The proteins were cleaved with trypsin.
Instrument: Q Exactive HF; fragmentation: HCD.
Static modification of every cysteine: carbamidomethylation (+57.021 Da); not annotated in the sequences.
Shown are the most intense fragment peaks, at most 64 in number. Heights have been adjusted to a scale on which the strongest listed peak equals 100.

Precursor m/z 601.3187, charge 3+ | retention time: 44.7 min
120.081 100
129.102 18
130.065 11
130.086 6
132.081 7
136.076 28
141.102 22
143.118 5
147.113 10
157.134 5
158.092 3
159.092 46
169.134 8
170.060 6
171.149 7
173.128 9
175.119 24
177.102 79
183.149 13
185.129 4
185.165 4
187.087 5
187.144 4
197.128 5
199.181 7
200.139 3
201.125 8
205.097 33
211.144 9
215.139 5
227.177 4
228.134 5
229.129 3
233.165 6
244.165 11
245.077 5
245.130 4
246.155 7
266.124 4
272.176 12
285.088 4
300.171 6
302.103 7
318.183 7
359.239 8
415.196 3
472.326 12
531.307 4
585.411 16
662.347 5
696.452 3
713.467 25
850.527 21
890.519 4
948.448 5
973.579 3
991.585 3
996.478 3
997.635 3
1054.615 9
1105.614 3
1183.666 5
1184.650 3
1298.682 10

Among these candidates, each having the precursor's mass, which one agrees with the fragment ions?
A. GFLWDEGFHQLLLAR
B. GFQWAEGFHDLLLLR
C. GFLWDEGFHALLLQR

Answer: A (GFLWDEGFHQLLLAR). Per candidate, the matched b and y ions number 12 for A, 2 for B and 8 for C.

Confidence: very strong
Fragment ions: {"175.119": "y1 +R", "246.155": "y2 +A", "359.239": "y3 +L", "472.326": "y4 +L", "585.411": "y5 +L", "713.467": "y6 +Q", "850.527": "y7 +H", "1054.615": "y9 +GF", "1183.666": "y10 +E", "1298.682": "y11 +D", "205.097": "b2 +GF", "318.183": "b3 +L", "158.092": "y1-NH3", "229.129": "y2-NH3", "696.452": "y6-NH3", "187.087": "b2-H2O", "300.171": "b3-H2O", "177.102": "a2", "157.134": "LA-CO internal", "185.129": "LA internal", "199.181": "LL-CO internal", "227.177": "LL internal", "245.077": "DE internal", "266.124": "HQ internal", "415.196": "LWD internal", "120.081": "imm F", "159.092": "imm W"}